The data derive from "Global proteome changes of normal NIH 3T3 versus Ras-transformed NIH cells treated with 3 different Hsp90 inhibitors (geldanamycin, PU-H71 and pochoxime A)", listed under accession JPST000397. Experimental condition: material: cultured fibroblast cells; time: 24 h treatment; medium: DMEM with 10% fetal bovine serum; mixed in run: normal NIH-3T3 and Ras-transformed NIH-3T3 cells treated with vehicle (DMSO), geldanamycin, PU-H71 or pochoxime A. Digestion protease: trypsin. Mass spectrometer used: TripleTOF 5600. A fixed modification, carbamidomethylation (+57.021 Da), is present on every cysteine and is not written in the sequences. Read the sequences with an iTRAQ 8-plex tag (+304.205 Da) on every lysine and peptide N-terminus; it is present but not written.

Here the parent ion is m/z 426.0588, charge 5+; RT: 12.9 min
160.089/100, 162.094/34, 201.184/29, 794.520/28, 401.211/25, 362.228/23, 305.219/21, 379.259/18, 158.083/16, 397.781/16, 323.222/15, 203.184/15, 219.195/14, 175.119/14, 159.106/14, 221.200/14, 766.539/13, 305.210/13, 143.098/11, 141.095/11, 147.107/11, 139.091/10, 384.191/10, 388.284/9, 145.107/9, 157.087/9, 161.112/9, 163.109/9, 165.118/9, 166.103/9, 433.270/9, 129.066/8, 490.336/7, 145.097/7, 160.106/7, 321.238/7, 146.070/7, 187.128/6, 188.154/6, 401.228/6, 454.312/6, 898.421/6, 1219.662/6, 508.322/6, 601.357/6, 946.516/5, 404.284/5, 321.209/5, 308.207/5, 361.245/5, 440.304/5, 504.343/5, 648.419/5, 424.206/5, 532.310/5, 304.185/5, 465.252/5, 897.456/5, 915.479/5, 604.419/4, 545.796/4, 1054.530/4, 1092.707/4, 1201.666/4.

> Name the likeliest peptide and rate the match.
GKLEEQKPER
ID confidence: 0.98

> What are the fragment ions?
175.119	y1
305.210	intact tag
362.228	b1
384.191	y3-NH3
401.211	y3
454.312	b3++
766.539	a2
794.520	b2
1201.666	y7-H2O
1219.662	y7

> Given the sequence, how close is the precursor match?
A theoretical m/z of 426.0597 puts the error at -2.2 ppm.

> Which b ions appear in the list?
b1, b2 and b3.

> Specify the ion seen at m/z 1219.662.
m/z 1219.662 is identified as y7, representing the last 7 residues (EEQKPER), charge 1+.